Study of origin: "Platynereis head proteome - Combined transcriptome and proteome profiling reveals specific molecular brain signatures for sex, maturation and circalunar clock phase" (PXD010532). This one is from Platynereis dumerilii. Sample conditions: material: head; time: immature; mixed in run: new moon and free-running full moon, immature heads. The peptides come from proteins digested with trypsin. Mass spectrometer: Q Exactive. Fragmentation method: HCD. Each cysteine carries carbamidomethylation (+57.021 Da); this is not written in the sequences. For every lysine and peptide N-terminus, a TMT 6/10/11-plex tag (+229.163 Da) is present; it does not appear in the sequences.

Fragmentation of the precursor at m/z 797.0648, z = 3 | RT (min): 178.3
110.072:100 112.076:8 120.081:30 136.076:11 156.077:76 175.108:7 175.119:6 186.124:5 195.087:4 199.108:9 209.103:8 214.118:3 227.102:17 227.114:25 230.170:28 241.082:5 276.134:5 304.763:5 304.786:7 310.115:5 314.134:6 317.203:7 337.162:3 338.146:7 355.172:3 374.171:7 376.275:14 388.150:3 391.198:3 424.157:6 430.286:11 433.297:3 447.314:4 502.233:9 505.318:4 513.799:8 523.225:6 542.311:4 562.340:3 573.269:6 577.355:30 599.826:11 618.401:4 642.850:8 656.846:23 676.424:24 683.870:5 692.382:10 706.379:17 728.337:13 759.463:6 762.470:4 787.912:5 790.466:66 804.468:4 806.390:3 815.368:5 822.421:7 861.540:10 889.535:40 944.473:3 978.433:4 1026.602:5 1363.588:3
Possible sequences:
1. SLFVNVHGDNVYSPEFQAH, probability 0.99
Mods: only the fixed ones
Chemical formula: C106[13C]4H158N27[15N]O32
Theoretical neutral mass: 2388.1701 Da
Precursor mass error: +1.0 ppm
Share of listed intensity explained: 85%
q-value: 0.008
Protein match: Extracellular globin (A0A7T8CLZ9)
Observed mass: 2388.173 Da
Order taken from the database: P14-E15
Fragment assignments:
110.072 immonium H
120.081 immonium F
136.076 immonium Y
156.077 y1
186.124 VN-CO internal
195.087 HG internal
199.108 PE-CO internal
209.103 y2-H2O
214.118 VN internal
227.102 PE internal
227.114 y2
230.170 intact tag
276.134 FQ internal
310.115 HGD internal
314.134 SPE internal
317.203 b1
337.162 y3-H2O
338.146 y3-NH3
355.172 y3
374.171 PEF internal
424.157 HGDN internal
430.286 b2
502.233 PEFQ internal
513.799 b7 2+
542.311 b8 2+
573.269 PEFQA internal
577.355 b3
599.826 b9 2+
656.846 b10 2+
676.424 b4
706.379 b11 2+
728.337 y6
762.470 a5
787.912 b12 2+
790.466 b5
815.368 y7
822.421 b13-H2O 2+
861.540 a6
889.535 b6
944.473 b15 2+
978.433 y8
1026.602 b7
1363.588 y12